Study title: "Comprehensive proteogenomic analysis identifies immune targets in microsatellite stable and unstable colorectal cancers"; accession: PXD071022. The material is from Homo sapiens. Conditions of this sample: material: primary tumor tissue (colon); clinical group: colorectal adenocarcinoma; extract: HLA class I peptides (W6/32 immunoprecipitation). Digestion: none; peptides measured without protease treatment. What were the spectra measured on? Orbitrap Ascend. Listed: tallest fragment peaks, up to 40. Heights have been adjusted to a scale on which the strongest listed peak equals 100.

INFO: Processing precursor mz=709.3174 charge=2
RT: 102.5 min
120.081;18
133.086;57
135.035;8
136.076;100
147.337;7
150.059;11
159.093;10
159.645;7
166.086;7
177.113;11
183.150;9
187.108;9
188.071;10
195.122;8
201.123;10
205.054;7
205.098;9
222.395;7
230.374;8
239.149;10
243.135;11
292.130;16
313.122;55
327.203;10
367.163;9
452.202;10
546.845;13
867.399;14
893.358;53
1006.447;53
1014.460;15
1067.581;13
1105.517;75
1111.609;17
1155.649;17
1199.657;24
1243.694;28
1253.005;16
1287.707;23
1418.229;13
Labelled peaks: 150.059 y1 +M | 313.122 y2 +Y | 452.202 b3 +WHQ | 893.358 b6 +YYD | 1006.447 b7 +I | 1105.517 b8 +V | 292.130 QY internal | 136.076 Y immonium | 159.093 W immonium
Possible sequences:
  WHQYYDIVYM	very strong, 99%
Theoretical neutral mass: 1416.6173 Da; Precursor error: +2.1 ppm; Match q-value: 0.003; Protein match: E3 ubiquitin-protein ligase RNF213 (RNF213, Q63HN8); Neutral mass: 1416.620 Da